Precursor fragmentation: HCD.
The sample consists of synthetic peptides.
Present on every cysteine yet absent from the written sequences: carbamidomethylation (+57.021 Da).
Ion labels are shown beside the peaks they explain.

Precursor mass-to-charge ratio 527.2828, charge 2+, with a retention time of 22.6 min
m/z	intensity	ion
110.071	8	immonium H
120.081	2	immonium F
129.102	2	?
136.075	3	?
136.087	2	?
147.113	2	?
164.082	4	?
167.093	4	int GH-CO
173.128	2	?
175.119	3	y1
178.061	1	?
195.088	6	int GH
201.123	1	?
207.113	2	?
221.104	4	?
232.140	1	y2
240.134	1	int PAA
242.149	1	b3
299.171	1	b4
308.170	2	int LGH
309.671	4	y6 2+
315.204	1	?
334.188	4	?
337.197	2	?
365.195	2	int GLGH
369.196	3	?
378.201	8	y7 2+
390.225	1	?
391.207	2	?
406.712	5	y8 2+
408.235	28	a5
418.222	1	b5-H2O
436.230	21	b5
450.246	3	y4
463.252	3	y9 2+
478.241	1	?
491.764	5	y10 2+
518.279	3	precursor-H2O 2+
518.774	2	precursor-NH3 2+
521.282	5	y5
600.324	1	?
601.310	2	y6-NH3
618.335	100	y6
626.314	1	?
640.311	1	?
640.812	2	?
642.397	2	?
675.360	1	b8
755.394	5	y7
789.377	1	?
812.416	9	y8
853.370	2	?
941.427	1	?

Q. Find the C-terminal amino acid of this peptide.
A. Arginine, R.

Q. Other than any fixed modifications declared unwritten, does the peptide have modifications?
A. No, there is none to report.

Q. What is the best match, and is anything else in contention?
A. AGLGHPAAFGR
Assignment confidence: secure

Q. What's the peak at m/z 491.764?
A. The annotation at m/z 491.764 is y10 2+, which stands for the last 10 residues (GLGHPAAFGR), charge 2+.

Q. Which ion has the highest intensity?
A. The ion at m/z 618.335 is y6, corresponding to the last 6 residues (PAAFGR), charge 1+.

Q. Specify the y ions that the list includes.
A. y1, y2, y4, y5, y6, y7, y8, y9 and y10.